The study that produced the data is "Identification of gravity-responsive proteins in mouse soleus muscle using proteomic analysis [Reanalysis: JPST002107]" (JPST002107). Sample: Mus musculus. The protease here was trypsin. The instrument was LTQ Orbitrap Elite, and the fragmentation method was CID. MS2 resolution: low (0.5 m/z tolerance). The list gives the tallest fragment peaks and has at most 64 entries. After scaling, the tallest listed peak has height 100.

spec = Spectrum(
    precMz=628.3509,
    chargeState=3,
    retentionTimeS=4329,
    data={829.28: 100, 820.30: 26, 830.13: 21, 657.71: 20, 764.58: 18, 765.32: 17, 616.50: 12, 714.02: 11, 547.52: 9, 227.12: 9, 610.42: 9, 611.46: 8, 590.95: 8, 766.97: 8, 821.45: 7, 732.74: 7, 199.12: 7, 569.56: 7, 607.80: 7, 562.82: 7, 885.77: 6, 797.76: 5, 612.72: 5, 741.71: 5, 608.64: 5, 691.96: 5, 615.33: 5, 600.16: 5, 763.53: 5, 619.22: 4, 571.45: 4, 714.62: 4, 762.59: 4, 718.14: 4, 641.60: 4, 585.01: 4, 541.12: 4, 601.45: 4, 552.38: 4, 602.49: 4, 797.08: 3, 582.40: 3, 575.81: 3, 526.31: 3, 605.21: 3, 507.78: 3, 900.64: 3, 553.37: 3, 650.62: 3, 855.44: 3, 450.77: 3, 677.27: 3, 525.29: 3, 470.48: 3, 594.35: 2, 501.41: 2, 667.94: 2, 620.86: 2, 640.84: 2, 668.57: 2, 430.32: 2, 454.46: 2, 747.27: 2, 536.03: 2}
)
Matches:
- LLETID[Carbamidomethyl]QLHLEFAKR - 55%
- LLETIDQLH[Carbamidomethyl]LEFAKR - 10%
- LLETIDQLHLEFAK[Carbamidomethyl]R - 5%
Fragment annotation under the best match:
y13²⁺	829.28
y13-H2O²⁺ or y13-NH3²⁺	820.30
y10²⁺	657.71
y12²⁺	764.58
y11²⁺	714.02
b2	227.12
y14³⁺	590.95
y6	763.53
y9²⁺	571.45
y7	900.64
y7²⁺	450.77